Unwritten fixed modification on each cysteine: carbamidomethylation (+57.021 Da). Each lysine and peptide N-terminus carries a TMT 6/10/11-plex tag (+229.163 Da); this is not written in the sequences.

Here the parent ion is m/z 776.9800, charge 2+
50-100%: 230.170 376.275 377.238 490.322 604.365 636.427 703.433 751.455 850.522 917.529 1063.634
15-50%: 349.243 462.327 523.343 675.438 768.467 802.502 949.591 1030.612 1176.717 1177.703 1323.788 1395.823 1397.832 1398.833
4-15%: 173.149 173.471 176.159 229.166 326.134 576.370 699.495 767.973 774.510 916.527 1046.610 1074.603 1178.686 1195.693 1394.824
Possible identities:
* FINVVDLFK | 0.99
Modified residues: only the fixed ones; Monoisotopic mass: 1551.9430 Da; Error: +1.5 ppm; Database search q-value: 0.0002; Organism: Chaetomium thermophilum; Residues whose order the peaks leave open: none
Peak annotations: 376.275 y1 | 523.343 y2 | 636.427 y3 | 751.455 y4 | 850.522 y5 | 949.591 y6 | 1063.634 y7 | 1176.717 y8 | 377.238 b1 | 490.322 b2 | 604.365 b3 | 703.433 b4 | 802.502 b5 | 917.529 b6 | 1030.612 b7 | 1046.610 y7-17 | 349.243 a1 | 462.327 a2 | 576.370 a3 | 675.438 a4 | 774.510 a5 | 767.973 p-18^2+ | 768.467 p-17^2+ | 230.170 cleaved tag

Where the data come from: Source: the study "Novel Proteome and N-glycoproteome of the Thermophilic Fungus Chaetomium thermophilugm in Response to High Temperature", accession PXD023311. Derived from Thermochaetoides thermophila. Recorded for this sample: strain: CGMCC 3.17990; material: mycelium; medium: CCM medium; time: 3 days growth; temperature: 30, 50 and 55 °C mixed in one TMT set; fraction: 10. Peptides were generated by digestion with trypsin. Peptides were fragmented with HCD and the spectra were recorded on Q Exactive Plus.